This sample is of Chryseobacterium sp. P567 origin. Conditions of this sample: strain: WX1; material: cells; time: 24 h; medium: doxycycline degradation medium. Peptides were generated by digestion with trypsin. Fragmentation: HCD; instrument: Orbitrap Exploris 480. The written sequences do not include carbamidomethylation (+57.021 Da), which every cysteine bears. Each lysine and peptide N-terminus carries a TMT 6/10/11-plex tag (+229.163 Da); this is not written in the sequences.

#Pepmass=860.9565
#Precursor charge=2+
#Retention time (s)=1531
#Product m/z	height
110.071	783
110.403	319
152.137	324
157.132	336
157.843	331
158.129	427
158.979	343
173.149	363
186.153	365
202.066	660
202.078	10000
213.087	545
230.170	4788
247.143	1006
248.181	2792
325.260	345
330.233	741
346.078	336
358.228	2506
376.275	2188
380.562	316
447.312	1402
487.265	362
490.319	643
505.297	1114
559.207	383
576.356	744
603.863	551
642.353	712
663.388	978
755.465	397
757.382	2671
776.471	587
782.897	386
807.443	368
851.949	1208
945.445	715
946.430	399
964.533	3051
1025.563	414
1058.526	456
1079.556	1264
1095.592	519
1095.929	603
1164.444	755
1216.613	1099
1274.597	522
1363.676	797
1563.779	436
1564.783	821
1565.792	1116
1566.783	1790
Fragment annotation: 376.275 y1 | 447.312 y2 | 576.356 y3 | 663.388 y4 | 776.471 y5 | 964.533 y7 | 1079.556 y8 | 1216.613 y9 | 1363.676 y10 | 358.228 b1 | 505.297 b2 | 642.353 b3 | 757.382 b4 | 945.445 b6 | 1058.526 b7 | 1274.597 b9 | 330.233 a1 | 851.949 parent-H2O++ | 110.071 immonium H | 230.170 tag ion
Ranked matches:
1) QFHN[Deamidated]GMLSEAK (prob. 99%)
Elemental formula: C70[13C]8H123N17[15N]2O22S
Intensity explained: 50%
Residues whose order the peaks leave open: G5-M6